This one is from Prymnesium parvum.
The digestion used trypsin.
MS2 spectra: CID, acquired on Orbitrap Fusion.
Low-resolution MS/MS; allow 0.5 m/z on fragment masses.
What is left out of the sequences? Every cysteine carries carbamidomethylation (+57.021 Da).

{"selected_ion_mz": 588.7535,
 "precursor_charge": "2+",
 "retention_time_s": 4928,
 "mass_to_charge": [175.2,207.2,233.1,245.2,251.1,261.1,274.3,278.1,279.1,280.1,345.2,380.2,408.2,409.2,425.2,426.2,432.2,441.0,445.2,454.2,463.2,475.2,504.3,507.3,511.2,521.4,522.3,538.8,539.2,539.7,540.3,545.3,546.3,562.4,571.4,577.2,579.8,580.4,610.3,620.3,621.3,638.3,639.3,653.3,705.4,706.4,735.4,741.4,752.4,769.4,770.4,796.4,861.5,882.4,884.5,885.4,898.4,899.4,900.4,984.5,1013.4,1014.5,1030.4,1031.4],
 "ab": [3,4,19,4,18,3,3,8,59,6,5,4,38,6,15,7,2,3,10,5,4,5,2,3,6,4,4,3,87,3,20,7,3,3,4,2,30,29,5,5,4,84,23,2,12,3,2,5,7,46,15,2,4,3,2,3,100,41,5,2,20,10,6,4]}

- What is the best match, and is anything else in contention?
  YDEMVNFMK
Match confidence: 99%
Next best: none in contention

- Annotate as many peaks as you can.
  y2 = 278.1; y3 = 425.2; y4 = 539.2; y5 = 638.3; y6 = 769.4; y7 = 898.4; y8 = 1013.4; b2 = 279.1; b3 = 408.2; b8 = 1030.4; y4-NH3 = 522.3; b6-NH3 = 735.4; b7-NH3 = 882.4; a2 = 251.1; a3 = 380.2; a4 = 511.2; a5 = 610.3; parent-H2O++ = 579.8; b3 isotope = 409.2; y5 isotope = 639.3; y6 isotope = 770.4; y8 isotope = 1014.5; b8 isotope = 1031.4

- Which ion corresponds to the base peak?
  m/z 898.4: y7, the last 7 residues (EMVNFMK), charge 1+.